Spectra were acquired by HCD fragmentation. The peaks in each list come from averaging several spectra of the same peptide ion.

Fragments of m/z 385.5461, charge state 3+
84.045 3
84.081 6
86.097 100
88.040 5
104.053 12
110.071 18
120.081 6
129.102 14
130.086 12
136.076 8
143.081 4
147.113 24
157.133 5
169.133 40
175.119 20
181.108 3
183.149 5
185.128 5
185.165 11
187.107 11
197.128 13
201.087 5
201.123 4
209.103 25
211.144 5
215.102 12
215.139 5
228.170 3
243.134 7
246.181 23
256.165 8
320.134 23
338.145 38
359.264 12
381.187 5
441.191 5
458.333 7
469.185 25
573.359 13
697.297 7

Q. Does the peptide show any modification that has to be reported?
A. No, there is none to report.

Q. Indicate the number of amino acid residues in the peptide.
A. The peptide has 10 residues.

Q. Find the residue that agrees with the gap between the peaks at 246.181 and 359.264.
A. The residue matching the gap of 113.083 is leucine or isoleucine (L/I), residue mass 113.084.

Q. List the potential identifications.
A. HAEMLDVIVK [almost certain]

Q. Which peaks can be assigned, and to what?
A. [(147.113, "y1"), (246.181, "y2"), (359.264, "y3"), (458.333, "y4"), (573.359, "y5"), (209.103, "b2"), (338.145, "b3"), (469.185, "b4"), (697.297, "b6"), (129.102, "y1-H2O"), (130.086, "y1-NH3"), (228.170, "y2-H2O"), (320.134, "b3-H2O"), (181.108, "a2"), (441.191, "a4"), (187.107, "int DV-CO"), (201.087, "int AE"), (215.102, "int DV"), (84.045, "imm E-H2O"), (84.081, "imm K-NH3"), (86.097, "imm L/I"), (88.040, "imm D"), (104.053, "imm M"), (110.071, "imm H")]

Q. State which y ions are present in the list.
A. y1, y2, y3, y4 and y5.

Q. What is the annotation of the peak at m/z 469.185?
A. The ion at m/z 469.185 is b4, corresponding to the first 4 residues (HAEM), charge 1+.

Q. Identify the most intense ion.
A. You are looking at imm L/I at m/z 86.097, which corresponds to the immonium ion of leucine or isoleucine.